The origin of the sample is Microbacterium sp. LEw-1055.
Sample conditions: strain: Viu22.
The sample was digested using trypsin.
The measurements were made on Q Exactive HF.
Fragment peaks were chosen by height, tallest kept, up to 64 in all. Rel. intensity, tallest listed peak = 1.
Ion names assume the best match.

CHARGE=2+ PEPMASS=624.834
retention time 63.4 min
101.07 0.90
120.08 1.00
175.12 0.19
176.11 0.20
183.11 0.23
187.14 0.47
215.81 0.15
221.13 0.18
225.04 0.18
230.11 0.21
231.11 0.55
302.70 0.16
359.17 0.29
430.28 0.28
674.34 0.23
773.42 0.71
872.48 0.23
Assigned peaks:
y1 +R	175.12
y4 +IAA	430.28
y6 +ED	674.34
y7 +V	773.42
y8 +V	872.48
b2-18	231.11
b3-18	359.17
a2	221.13
internal TQ	230.11
Imm-Q	101.07
Imm-F	120.08
Interpretation: FTQVVEDIAAR
Confidence in the match: confident, 99%
Alternative assignments: nothing close
PTMs: none
Theoretical neutral mass: 1247.6510 Da
Explained intensity: 77%